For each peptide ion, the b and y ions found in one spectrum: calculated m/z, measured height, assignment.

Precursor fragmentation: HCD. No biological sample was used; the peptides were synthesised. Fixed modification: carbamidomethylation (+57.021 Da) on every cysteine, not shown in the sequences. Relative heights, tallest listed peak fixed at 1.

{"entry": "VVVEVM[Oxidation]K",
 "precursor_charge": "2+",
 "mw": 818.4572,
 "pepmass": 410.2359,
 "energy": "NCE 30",
 "data": [
  {"mz": 147.113, "intensity": 0.337, "assignment": "y1"},
  {"mz": 199.144, "intensity": 0.549, "assignment": "b2"},
  {"mz": 294.148, "intensity": 0.312, "assignment": "y2"},
  {"mz": 393.217, "intensity": 0.323, "assignment": "y3"},
  {"mz": 522.259, "intensity": 0.267, "assignment": "y4"},
  {"mz": 621.328, "intensity": 1.000, "assignment": "y5"},
  {"mz": 720.396, "intensity": 0.183, "assignment": "y6"}
]}

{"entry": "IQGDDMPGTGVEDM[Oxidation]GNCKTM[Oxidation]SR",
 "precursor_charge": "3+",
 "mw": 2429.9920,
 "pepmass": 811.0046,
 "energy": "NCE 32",
 "data": [
  {"mz": 175.119, "intensity": 0.046, "assignment": "y1"},
  {"mz": 242.150, "intensity": 0.402, "assignment": "b2"},
  {"mz": 262.151, "intensity": 0.053, "assignment": "y2"},
  {"mz": 299.171, "intensity": 0.051, "assignment": "b3"},
  {"mz": 409.186, "intensity": 0.043, "assignment": "y3"},
  {"mz": 414.198, "intensity": 0.035, "assignment": "b4"},
  {"mz": 510.234, "intensity": 0.134, "assignment": "y4"},
  {"mz": 529.225, "intensity": 0.048, "assignment": "b5"},
  {"mz": 558.733, "intensity": 0.039, "assignment": "y9(2+)"},
  {"mz": 616.247, "intensity": 0.018, "assignment": "y10(2+)"},
  {"mz": 638.329, "intensity": 0.036, "assignment": "y5"},
  {"mz": 660.266, "intensity": 0.030, "assignment": "b6"},
  {"mz": 680.768, "intensity": 0.044, "assignment": "y11(2+)"},
  {"mz": 730.302, "intensity": 0.027, "assignment": "y12(2+)"},
  {"mz": 758.813, "intensity": 0.078, "assignment": "y13(2+)"},
  {"mz": 798.360, "intensity": 0.046, "assignment": "y6"},
  {"mz": 809.337, "intensity": 0.079, "assignment": "y14(2+)"},
  {"mz": 837.848, "intensity": 0.121, "assignment": "y15(2+)"},
  {"mz": 886.374, "intensity": 1.000, "assignment": "y16(2+)"},
  {"mz": 912.403, "intensity": 0.023, "assignment": "y7"},
  {"mz": 951.894, "intensity": 0.106, "assignment": "y17(2+)"},
  {"mz": 969.424, "intensity": 0.094, "assignment": "y8"},
  {"mz": 1009.408, "intensity": 0.024, "assignment": "y18(2+)"},
  {"mz": 1095.432, "intensity": 0.121, "assignment": "y20(2+)"},
  {"mz": 1116.459, "intensity": 0.069, "assignment": "y9"},
  {"mz": 1231.486, "intensity": 0.047, "assignment": "y10"},
  {"mz": 1360.529, "intensity": 0.055, "assignment": "y11"},
  {"mz": 1516.619, "intensity": 0.028, "assignment": "y13"}
]}

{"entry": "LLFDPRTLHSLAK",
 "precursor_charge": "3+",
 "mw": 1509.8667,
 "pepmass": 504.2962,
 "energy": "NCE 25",
 "data": [
  {"mz": 147.113, "intensity": 0.009, "assignment": "y1"},
  {"mz": 218.150, "intensity": 0.011, "assignment": "y2"},
  {"mz": 227.175, "intensity": 0.138, "assignment": "b2"},
  {"mz": 278.166, "intensity": 0.001, "assignment": "y5(2+)"},
  {"mz": 331.234, "intensity": 0.003, "assignment": "y3"},
  {"mz": 374.244, "intensity": 0.009, "assignment": "b3"},
  {"mz": 418.266, "intensity": 0.007, "assignment": "y4"},
  {"mz": 463.283, "intensity": 0.001, "assignment": "y8(2+)"},
  {"mz": 478.782, "intensity": 0.001, "assignment": "b8(2+)"},
  {"mz": 489.271, "intensity": 0.046, "assignment": "b4"},
  {"mz": 511.809, "intensity": 1.000, "assignment": "y9(2+)"},
  {"mz": 547.311, "intensity": 0.001, "assignment": "b9(2+)"},
  {"mz": 555.325, "intensity": 0.004, "assignment": "y5"},
  {"mz": 569.322, "intensity": 0.022, "assignment": "y10(2+)"},
  {"mz": 590.827, "intensity": 0.004, "assignment": "b10(2+)"},
  {"mz": 642.857, "intensity": 0.491, "assignment": "y11(2+)"},
  {"mz": 647.369, "intensity": 0.001, "assignment": "b11(2+)"},
  {"mz": 668.409, "intensity": 0.001, "assignment": "y6"},
  {"mz": 682.888, "intensity": 0.003, "assignment": "b12(2+)"},
  {"mz": 699.399, "intensity": 0.165, "assignment": "y12(2+)"},
  {"mz": 769.457, "intensity": 0.002, "assignment": "y7"},
  {"mz": 843.472, "intensity": 0.001, "assignment": "b7"},
  {"mz": 956.556, "intensity": 0.001, "assignment": "b8"},
  {"mz": 1022.611, "intensity": 0.001, "assignment": "y9"}
]}

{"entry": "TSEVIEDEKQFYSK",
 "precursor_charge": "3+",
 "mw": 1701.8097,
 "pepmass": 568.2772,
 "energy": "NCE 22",
 "data": [
  {"mz": 147.113, "intensity": 0.019, "assignment": "y1"},
  {"mz": 189.087, "intensity": 0.748, "assignment": "b2"},
  {"mz": 234.145, "intensity": 0.041, "assignment": "y2"},
  {"mz": 318.130, "intensity": 0.151, "assignment": "b3"},
  {"mz": 336.671, "intensity": 0.003, "assignment": "y5(2+)"},
  {"mz": 397.208, "intensity": 0.020, "assignment": "y3"},
  {"mz": 400.719, "intensity": 0.016, "assignment": "y6(2+)"},
  {"mz": 417.198, "intensity": 0.090, "assignment": "b4"},
  {"mz": 465.240, "intensity": 0.164, "assignment": "y7(2+)"},
  {"mz": 516.248, "intensity": 0.002, "assignment": "b9(2+)"},
  {"mz": 522.753, "intensity": 0.056, "assignment": "y8(2+)"},
  {"mz": 530.282, "intensity": 0.021, "assignment": "b5"},
  {"mz": 544.277, "intensity": 0.021, "assignment": "y4"},
  {"mz": 580.278, "intensity": 0.003, "assignment": "b10(2+)"},
  {"mz": 587.275, "intensity": 0.145, "assignment": "y9(2+)"},
  {"mz": 643.817, "intensity": 0.398, "assignment": "y10(2+)"},
  {"mz": 653.812, "intensity": 0.002, "assignment": "b11(2+)"},
  {"mz": 659.325, "intensity": 0.011, "assignment": "b6"},
  {"mz": 672.335, "intensity": 0.019, "assignment": "y5"},
  {"mz": 693.351, "intensity": 0.438, "assignment": "y11(2+)"},
  {"mz": 757.872, "intensity": 1.000, "assignment": "y12(2+)"},
  {"mz": 774.352, "intensity": 0.012, "assignment": "b7"},
  {"mz": 800.430, "intensity": 0.007, "assignment": "y6"},
  {"mz": 801.388, "intensity": 0.324, "assignment": "y13(2+)"},
  {"mz": 929.473, "intensity": 0.007, "assignment": "y7"},
  {"mz": 1031.489, "intensity": 0.002, "assignment": "b9"},
  {"mz": 1044.500, "intensity": 0.009, "assignment": "y8"},
  {"mz": 1173.542, "intensity": 0.012, "assignment": "y9"},
  {"mz": 1286.626, "intensity": 0.004, "assignment": "y10"},
  {"mz": 1306.616, "intensity": 0.001, "assignment": "b11"}
]}

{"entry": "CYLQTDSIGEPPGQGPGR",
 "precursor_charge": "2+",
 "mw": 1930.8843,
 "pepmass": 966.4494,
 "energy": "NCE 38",
 "data": [
  {"mz": 175.119, "intensity": 0.052, "assignment": "y1"},
  {"mz": 324.101, "intensity": 0.374, "assignment": "b2"},
  {"mz": 329.193, "intensity": 0.034, "assignment": "y3"},
  {"mz": 386.215, "intensity": 0.096, "assignment": "y4"},
  {"mz": 437.185, "intensity": 0.189, "assignment": "b3"},
  {"mz": 514.273, "intensity": 0.011, "assignment": "y5"},
  {"mz": 565.244, "intensity": 0.015, "assignment": "b4"},
  {"mz": 571.295, "intensity": 0.079, "assignment": "y6"},
  {"mz": 668.347, "intensity": 0.073, "assignment": "y7"},
  {"mz": 765.400, "intensity": 1.000, "assignment": "y8"},
  {"mz": 894.443, "intensity": 0.043, "assignment": "y9"},
  {"mz": 951.464, "intensity": 0.289, "assignment": "y10"},
  {"mz": 1064.548, "intensity": 0.048, "assignment": "y11"},
  {"mz": 1151.580, "intensity": 0.159, "assignment": "y12"},
  {"mz": 1266.607, "intensity": 0.081, "assignment": "y13"},
  {"mz": 1367.655, "intensity": 0.082, "assignment": "y14"},
  {"mz": 1495.714, "intensity": 0.015, "assignment": "y15"}
]}

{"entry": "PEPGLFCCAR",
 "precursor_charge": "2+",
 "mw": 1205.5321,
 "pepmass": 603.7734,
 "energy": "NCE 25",
 "data": [
  {"mz": 175.119, "intensity": 0.005, "assignment": "y1"},
  {"mz": 227.103, "intensity": 0.213, "assignment": "b2"},
  {"mz": 406.187, "intensity": 0.006, "assignment": "y3"},
  {"mz": 490.726, "intensity": 1.000, "assignment": "y8(2+)"},
  {"mz": 494.261, "intensity": 0.005, "assignment": "b5"},
  {"mz": 555.247, "intensity": 0.016, "assignment": "y9(2+)"},
  {"mz": 566.217, "intensity": 0.041, "assignment": "y4"},
  {"mz": 713.286, "intensity": 0.075, "assignment": "y5"},
  {"mz": 826.370, "intensity": 0.019, "assignment": "y6"},
  {"mz": 883.391, "intensity": 0.042, "assignment": "y7"},
  {"mz": 980.444, "intensity": 0.430, "assignment": "y8"},
  {"mz": 1109.487, "intensity": 0.014, "assignment": "y9"}
]}

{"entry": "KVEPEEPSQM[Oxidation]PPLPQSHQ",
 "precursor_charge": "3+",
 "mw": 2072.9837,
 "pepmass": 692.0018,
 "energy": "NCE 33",
 "data": [
  {"mz": 147.076, "intensity": 0.460, "assignment": "y1"},
  {"mz": 228.171, "intensity": 0.050, "assignment": "b2"},
  {"mz": 284.135, "intensity": 0.175, "assignment": "y2"},
  {"mz": 298.643, "intensity": 0.075, "assignment": "y5(2+)"},
  {"mz": 356.679, "intensity": 0.016, "assignment": "b6(2+)"},
  {"mz": 357.213, "intensity": 0.381, "assignment": "b3"},
  {"mz": 371.167, "intensity": 0.170, "assignment": "y3"},
  {"mz": 403.711, "intensity": 0.085, "assignment": "y7(2+)"},
  {"mz": 405.206, "intensity": 0.019, "assignment": "b7(2+)"},
  {"mz": 448.722, "intensity": 0.035, "assignment": "b8(2+)"},
  {"mz": 452.238, "intensity": 0.684, "assignment": "y8(2+)"},
  {"mz": 454.266, "intensity": 0.019, "assignment": "b4"},
  {"mz": 499.226, "intensity": 0.021, "assignment": "y4"},
  {"mz": 512.751, "intensity": 0.041, "assignment": "b9(2+)"},
  {"mz": 525.755, "intensity": 0.036, "assignment": "y9(2+)"},
  {"mz": 583.309, "intensity": 0.097, "assignment": "b5"},
  {"mz": 586.269, "intensity": 0.131, "assignment": "b10(2+)"},
  {"mz": 596.279, "intensity": 0.930, "assignment": "y5"},
  {"mz": 634.795, "intensity": 0.023, "assignment": "b11(2+)"},
  {"mz": 681.827, "intensity": 0.023, "assignment": "y12(2+)"},
  {"mz": 683.321, "intensity": 0.062, "assignment": "b12(2+)"},
  {"mz": 709.363, "intensity": 0.085, "assignment": "y6"},
  {"mz": 712.351, "intensity": 0.527, "assignment": "b6"},
  {"mz": 788.390, "intensity": 0.017, "assignment": "b14(2+)"},
  {"mz": 806.416, "intensity": 0.266, "assignment": "y7"},
  {"mz": 809.404, "intensity": 0.036, "assignment": "b7"},
  {"mz": 896.436, "intensity": 0.096, "assignment": "b8"},
  {"mz": 903.468, "intensity": 1.000, "assignment": "y8"},
  {"mz": 973.452, "intensity": 0.024, "assignment": "y17(2+)"},
  {"mz": 1024.495, "intensity": 0.174, "assignment": "b9"},
  {"mz": 1050.504, "intensity": 0.032, "assignment": "y9"},
  {"mz": 1171.530, "intensity": 0.071, "assignment": "b10"}
]}

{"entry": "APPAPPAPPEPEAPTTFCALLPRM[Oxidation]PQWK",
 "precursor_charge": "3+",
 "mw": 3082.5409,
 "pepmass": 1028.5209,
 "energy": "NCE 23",
 "data": [
  {"mz": 147.113, "intensity": 0.044, "assignment": "y1"},
  {"mz": 169.097, "intensity": 0.377, "assignment": "b2"},
  {"mz": 266.150, "intensity": 0.562, "assignment": "b3"},
  {"mz": 333.192, "intensity": 0.036, "assignment": "y2"},
  {"mz": 337.187, "intensity": 1.000, "assignment": "b4"},
  {"mz": 434.240, "intensity": 0.252, "assignment": "b5"},
  {"mz": 479.750, "intensity": 0.071, "assignment": "y7(2+)"},
  {"mz": 531.293, "intensity": 0.051, "assignment": "b6"},
  {"mz": 558.303, "intensity": 0.052, "assignment": "y4"},
  {"mz": 602.330, "intensity": 0.613, "assignment": "b7"},
  {"mz": 925.478, "intensity": 0.059, "assignment": "b10"},
  {"mz": 931.476, "intensity": 0.028, "assignment": "y15(2+)"},
  {"mz": 958.493, "intensity": 0.202, "assignment": "y7"},
  {"mz": 1071.577, "intensity": 0.074, "assignment": "y8"},
  {"mz": 1080.042, "intensity": 0.070, "assignment": "y18(2+)"},
  {"mz": 1193.090, "intensity": 0.043, "assignment": "y20(2+)"},
  {"mz": 1222.610, "intensity": 0.043, "assignment": "b13"},
  {"mz": 1241.616, "intensity": 0.389, "assignment": "y21(2+)"},
  {"mz": 1263.630, "intensity": 0.032, "assignment": "b24(2+)"},
  {"mz": 1325.661, "intensity": 0.039, "assignment": "y23(2+)"},
  {"mz": 1374.188, "intensity": 0.291, "assignment": "y24(2+)"},
  {"mz": 1376.185, "intensity": 0.447, "assignment": "b26(2+)"},
  {"mz": 1409.706, "intensity": 0.045, "assignment": "y25(2+)"},
  {"mz": 1415.729, "intensity": 0.036, "assignment": "y11"},
  {"mz": 1458.233, "intensity": 0.048, "assignment": "y26(2+)"}
]}

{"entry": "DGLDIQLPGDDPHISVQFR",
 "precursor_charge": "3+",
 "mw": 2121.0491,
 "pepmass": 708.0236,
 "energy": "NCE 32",
 "data": [
  {"mz": 173.056, "intensity": 0.043, "assignment": "b2"},
  {"mz": 175.119, "intensity": 0.035, "assignment": "y1"},
  {"mz": 286.140, "intensity": 0.174, "assignment": "b3"},
  {"mz": 322.187, "intensity": 0.025, "assignment": "y2"},
  {"mz": 401.167, "intensity": 0.424, "assignment": "b4"},
  {"mz": 443.748, "intensity": 0.107, "assignment": "y7(2+)"},
  {"mz": 450.246, "intensity": 0.046, "assignment": "y3"},
  {"mz": 492.275, "intensity": 0.309, "assignment": "y8(2+)"},
  {"mz": 514.251, "intensity": 0.079, "assignment": "b5"},
  {"mz": 549.314, "intensity": 0.039, "assignment": "y4"},
  {"mz": 549.788, "intensity": 0.019, "assignment": "y9(2+)"},
  {"mz": 607.302, "intensity": 0.019, "assignment": "y10(2+)"},
  {"mz": 635.812, "intensity": 0.072, "assignment": "y11(2+)"},
  {"mz": 636.346, "intensity": 0.271, "assignment": "y5"},
  {"mz": 642.309, "intensity": 0.069, "assignment": "b6"},
  {"mz": 684.339, "intensity": 1.000, "assignment": "y12(2+)"},
  {"mz": 740.881, "intensity": 0.231, "assignment": "y13(2+)"},
  {"mz": 749.430, "intensity": 0.167, "assignment": "y6"},
  {"mz": 755.393, "intensity": 0.052, "assignment": "b7"},
  {"mz": 804.910, "intensity": 0.016, "assignment": "y14(2+)"},
  {"mz": 861.452, "intensity": 0.014, "assignment": "y15(2+)"},
  {"mz": 886.489, "intensity": 0.055, "assignment": "y7"},
  {"mz": 918.966, "intensity": 0.013, "assignment": "y16(2+)"},
  {"mz": 983.542, "intensity": 0.358, "assignment": "y8"},
  {"mz": 1098.569, "intensity": 0.033, "assignment": "y9"},
  {"mz": 1270.617, "intensity": 0.027, "assignment": "y11"},
  {"mz": 1367.670, "intensity": 0.127, "assignment": "y12"}
]}